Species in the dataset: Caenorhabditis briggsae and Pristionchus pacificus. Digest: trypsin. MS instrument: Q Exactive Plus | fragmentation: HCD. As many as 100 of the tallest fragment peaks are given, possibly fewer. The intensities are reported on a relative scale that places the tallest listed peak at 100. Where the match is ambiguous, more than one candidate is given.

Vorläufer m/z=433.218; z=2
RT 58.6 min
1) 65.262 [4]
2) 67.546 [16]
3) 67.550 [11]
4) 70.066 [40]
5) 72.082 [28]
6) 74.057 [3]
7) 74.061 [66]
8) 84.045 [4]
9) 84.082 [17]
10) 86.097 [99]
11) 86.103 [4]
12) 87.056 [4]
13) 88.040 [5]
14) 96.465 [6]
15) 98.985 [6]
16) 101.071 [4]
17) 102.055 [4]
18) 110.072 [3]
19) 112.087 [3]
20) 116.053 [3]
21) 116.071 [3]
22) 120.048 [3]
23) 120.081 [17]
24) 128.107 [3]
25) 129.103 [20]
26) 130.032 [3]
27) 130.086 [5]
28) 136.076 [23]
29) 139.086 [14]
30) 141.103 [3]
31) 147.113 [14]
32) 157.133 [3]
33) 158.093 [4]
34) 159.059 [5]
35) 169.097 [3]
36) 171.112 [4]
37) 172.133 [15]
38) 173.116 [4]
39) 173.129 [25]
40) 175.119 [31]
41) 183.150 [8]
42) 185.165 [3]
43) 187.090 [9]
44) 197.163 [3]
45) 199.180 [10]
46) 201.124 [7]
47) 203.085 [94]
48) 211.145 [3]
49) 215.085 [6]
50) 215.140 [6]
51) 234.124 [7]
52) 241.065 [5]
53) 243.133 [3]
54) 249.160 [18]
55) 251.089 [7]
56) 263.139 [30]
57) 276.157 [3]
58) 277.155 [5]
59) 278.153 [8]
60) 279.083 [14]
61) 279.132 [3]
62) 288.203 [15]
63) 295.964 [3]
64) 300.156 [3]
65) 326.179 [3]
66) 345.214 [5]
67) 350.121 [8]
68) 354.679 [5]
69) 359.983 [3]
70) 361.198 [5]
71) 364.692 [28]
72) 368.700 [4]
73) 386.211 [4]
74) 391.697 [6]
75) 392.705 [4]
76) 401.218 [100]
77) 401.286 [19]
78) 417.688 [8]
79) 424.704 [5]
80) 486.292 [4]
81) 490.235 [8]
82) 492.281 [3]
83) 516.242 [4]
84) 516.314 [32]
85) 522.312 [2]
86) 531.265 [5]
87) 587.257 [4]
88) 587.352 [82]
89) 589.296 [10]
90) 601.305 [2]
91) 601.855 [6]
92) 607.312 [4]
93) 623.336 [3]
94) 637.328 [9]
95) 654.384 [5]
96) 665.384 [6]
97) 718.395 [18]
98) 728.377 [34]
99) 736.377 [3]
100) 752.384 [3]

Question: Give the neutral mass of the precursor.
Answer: The value is 864.421 Da, the product of (m/z − 1.00728) and 2.

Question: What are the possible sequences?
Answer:
- M[Oxidation]MADLLR (0.98)

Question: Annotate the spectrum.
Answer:
parent-CH4SO++	401.218
imm. L/I	86.097
y5	587.352
y4	516.314
y1	175.119
y3	401.286
y6	718.395
y2	288.203
b2	279.083
b3	350.121
a2	251.089
b2-CH4SO	215.085
parent-NH3++	424.704
imm. D	88.040
y1-NH3	158.093
a1	120.048
imm. R-NH3	112.087
internal ADL	300.156

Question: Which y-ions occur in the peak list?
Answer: y1, y2, y3, y4, y5 and y6.